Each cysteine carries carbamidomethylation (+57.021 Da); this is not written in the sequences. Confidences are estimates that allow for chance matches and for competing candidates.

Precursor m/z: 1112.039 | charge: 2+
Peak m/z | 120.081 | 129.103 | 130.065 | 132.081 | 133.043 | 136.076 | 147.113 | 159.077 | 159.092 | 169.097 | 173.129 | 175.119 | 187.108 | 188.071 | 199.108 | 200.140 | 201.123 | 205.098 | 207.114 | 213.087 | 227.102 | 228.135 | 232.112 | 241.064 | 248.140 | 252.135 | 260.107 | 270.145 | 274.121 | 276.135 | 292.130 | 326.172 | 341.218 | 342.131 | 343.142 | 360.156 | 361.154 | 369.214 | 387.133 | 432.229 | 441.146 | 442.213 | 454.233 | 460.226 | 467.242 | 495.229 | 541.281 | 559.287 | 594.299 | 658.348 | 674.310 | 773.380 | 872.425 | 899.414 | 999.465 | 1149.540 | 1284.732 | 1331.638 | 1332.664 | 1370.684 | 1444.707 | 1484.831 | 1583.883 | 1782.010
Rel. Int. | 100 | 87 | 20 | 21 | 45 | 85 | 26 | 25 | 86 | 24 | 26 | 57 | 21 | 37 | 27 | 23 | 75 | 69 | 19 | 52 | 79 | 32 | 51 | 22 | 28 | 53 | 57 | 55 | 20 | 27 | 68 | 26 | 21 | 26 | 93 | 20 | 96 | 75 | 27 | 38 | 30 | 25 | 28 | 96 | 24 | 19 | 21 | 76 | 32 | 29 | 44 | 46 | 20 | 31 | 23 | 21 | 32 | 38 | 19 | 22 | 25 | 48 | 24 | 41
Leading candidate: VTCVVVDISKDDPEVQFSW - firm, 99%
Mods: only the fixed ones
Elemental formula: C99H151N23O33S
Theoretical neutral mass: 2222.0565 Da
Cleavages seen: 9 of 18
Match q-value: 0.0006
Observed mass: 2222.063 Da
Stretches of unproven order: V1-T2, I8-D12, P13-F17
Ions assigned: [(205.098, "y1"), (292.130, "y2"), (201.123, "b2"), (361.154, "b3"), (460.226, "b4"), (559.287, "b5"), (658.348, "b6"), (773.380, "b7"), (1331.638, "b12"), (274.121, "y2-H2O"), (343.142, "b3-H2O"), (442.213, "b4-H2O"), (541.281, "b5-H2O"), (173.129, "a2"), (432.229, "a4"), (326.172, "int. PEV"), (342.131, "int. DPE"), (120.081, "Imm-F"), (133.043, "Imm-C(cam)"), (159.092, "Imm-W")]

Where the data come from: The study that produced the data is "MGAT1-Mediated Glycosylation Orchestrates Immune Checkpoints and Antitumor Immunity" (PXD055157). Origin (species): Homo sapiens. Recorded for this sample: strain: MDA-MB-468; material: cell lysate; extract: anti-Flag immunopurification, on-bead digest. Protease: trypsin. These are HCD spectra acquired on Q Exactive Plus.